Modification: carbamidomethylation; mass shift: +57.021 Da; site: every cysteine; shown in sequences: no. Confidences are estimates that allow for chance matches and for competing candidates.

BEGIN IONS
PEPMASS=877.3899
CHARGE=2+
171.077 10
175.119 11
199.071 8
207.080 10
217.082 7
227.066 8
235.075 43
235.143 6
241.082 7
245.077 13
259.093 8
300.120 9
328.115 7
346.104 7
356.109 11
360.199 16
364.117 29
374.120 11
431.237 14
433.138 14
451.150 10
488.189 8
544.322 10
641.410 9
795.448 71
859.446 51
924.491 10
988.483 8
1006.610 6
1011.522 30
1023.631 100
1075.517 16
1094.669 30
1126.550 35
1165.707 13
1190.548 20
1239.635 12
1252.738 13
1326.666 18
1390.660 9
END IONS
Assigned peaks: 171.077 b(2)-CH4SO | 175.119 y(1) | 207.080 a(2) | 235.075 b(2) | 300.120 b(3)-CH4SO | 346.104 b(3)-H2O | 360.199 y(4) | 364.117 b(3) | 431.237 y(5) | 433.138 b(4)-H2O | 451.150 b(4) | 544.322 y(6) | 795.448 y(9)-CH4SO | 859.446 y(9) | 924.491 y(10)-CH4SO | 988.483 y(10) | 1011.522 y(11)-CH4SO | 1075.517 y(11) | 1126.550 y(12)-CH4SO | 1190.548 y(12) | 1239.635 y(13)-CH4SO | 1326.666 y(14)-CH4SO | 1390.660 y(14)
Sequence: M[Oxidation]SESLDSEPAM[Oxidation]LAGGAR
How sure: confident, 99%
Modifications: oxidation on M1 and oxidation on M11 | Calculated mass: 1752.7659 Da | Error: -0.3 ppm | Intensity explained: 64% | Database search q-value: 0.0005 | Observed mass: 1752.765 Da

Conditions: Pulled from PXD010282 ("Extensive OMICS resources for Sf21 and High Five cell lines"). Organisms in this study: Spodoptera frugiperda and Trichoplusia ni. Sample details: strain: Sf21; material: cells; extract: tryptic peptides, high pH reversed-phase prefractionated; method: MaxQuant Andromeda peak list, HCD FTMS. Enzyme: trypsin. Processing: isotope clusters collapsed and converted to charge 1; other peaks left as measured.